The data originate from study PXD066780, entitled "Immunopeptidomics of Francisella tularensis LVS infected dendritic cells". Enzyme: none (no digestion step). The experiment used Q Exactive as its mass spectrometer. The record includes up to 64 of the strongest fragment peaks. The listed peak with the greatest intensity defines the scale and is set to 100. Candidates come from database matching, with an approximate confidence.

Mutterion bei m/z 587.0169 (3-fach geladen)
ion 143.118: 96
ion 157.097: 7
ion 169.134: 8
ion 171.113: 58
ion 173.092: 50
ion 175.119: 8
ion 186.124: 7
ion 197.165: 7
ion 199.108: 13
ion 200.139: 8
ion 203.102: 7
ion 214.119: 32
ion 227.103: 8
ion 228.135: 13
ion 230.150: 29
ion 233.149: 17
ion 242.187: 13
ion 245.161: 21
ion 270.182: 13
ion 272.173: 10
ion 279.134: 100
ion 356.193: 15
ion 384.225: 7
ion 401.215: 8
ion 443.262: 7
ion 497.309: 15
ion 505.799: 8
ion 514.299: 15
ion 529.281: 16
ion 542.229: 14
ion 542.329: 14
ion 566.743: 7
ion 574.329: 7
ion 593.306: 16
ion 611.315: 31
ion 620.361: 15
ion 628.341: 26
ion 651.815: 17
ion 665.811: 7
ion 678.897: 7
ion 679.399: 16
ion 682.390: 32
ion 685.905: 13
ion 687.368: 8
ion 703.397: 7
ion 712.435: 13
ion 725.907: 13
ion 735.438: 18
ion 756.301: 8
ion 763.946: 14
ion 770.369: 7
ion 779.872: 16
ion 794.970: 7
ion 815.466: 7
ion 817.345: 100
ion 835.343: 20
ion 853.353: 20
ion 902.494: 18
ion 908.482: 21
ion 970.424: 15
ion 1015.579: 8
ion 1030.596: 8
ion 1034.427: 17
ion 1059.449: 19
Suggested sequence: GIVNLKSPKTTSATKIT
Conf.: high, 90%
PTMs: none | Molecular formula: C77H139N21O25 | Backbone bonds with an ion: 7 of 16 | Protein's organism: Mus musculus | Order not shown by the fragments: G1-I2, K6-S7, P8-T11, S12-K15, I16-T17
Identified fragments: y2 (233.149) | y6 (620.361) | y15^2+ (794.970) | b2 (171.113) | b3 (270.182) | b4 (384.225) | b5 (497.309) | b7 (712.435) | b15^2+ (763.946) | y7-H2O (703.397) | a2 (143.118) | a3 (242.187) | int(NLKS) (443.262)